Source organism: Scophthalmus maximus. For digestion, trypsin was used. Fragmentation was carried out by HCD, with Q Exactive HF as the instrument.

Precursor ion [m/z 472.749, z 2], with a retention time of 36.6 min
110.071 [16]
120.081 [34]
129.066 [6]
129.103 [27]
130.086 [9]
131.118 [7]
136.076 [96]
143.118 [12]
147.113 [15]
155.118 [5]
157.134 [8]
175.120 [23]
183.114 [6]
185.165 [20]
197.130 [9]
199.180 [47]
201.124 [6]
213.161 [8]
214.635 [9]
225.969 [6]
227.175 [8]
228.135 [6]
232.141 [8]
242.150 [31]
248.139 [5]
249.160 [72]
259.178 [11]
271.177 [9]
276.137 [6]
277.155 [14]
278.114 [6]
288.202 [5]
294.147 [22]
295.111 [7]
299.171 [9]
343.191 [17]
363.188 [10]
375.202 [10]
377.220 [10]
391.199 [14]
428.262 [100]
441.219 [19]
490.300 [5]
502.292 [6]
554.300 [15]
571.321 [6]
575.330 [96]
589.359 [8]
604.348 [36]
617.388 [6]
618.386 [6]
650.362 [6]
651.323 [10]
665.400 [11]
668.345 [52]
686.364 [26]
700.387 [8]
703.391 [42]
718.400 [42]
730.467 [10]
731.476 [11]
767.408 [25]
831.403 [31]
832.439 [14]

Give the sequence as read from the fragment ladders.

The precursor sits at m/z 472.749 with charge 2+, so the neutral mass is 943.483 Da.

Start at 19.018 (water plus a proton) and follow the y series from the C-terminus:
y1 147.113: +128.095 = K
y2 294.147: +147.034 = M(+15.99)
y3 441.219: +147.072 = F
y4 554.300: +113.081 = L/I
y5 668.345: +114.045 = N
y6 831.403: +163.058 = Y
Going from the last y ion to the whole peptide (MH+): 113.09 = L/I

b ladder as read from the N-terminus, with a proton (1.007) as the base:
b2 277.155: +276.148 = tentatively L/I + Y, order unknown
b3 391.199: +114.044 = N

The match is the peptide LYNLFM[+15.9949]K. Its calculated mass is 943.484 Da. The mass differences alone cannot distinguish L from I.

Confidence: confident
Fragment ions:
| m/z | ion |
|---|---|
| 120.081 | imm. F |
| 129.103 | y1-H2O |
| 130.086 | y1-NH3 |
| 136.076 | imm. Y |
| 147.113 | y1 |
| 249.160 | a2 |
| 276.137 | y2-H2O |
| 277.155 | b2 |
| 294.147 | y2 |
| 375.202 | NLF internal |
| 377.220 | y3-CH4SO |
| 391.199 | b3 |
| 441.219 | y3 |
| 490.300 | y4-CH4SO |
| 554.300 | y4 |
| 604.348 | y5-CH4SO |
| 651.323 | y5-NH3 |
| 668.345 | y5 |
| 767.408 | y6-CH4SO |
| 831.403 | y6 |